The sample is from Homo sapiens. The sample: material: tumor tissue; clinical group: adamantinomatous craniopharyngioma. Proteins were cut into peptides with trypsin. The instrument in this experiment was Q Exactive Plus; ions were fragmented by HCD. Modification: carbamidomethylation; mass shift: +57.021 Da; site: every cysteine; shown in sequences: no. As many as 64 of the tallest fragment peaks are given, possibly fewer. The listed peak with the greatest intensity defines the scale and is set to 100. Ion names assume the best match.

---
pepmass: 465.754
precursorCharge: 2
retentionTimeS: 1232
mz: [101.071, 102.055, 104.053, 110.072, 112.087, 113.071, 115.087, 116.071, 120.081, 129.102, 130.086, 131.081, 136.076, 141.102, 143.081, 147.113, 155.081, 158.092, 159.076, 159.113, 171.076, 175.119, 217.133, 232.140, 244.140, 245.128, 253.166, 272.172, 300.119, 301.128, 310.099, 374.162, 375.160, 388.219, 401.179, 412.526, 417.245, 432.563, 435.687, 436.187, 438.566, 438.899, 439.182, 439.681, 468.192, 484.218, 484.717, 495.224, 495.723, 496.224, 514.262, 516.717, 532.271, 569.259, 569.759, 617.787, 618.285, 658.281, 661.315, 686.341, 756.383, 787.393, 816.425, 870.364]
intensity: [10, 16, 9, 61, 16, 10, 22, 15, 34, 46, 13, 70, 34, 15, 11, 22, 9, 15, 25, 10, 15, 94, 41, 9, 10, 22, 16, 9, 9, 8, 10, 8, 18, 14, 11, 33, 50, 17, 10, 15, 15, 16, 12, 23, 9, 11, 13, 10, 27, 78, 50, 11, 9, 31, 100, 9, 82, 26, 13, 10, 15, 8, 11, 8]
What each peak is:
y1 +R	175.119
y3 +LE	417.245
y4 +D	532.271
y5 +E	661.315
b4	514.262
b6 +LE	756.383
y1-17	158.092
b2-17	253.166
immonium E	102.055
immonium R-17	112.087
Candidate: LREDLER
Reliability: 95%
Chemical formula: C38H67N13O14
Calculated mass: 929.4930 Da
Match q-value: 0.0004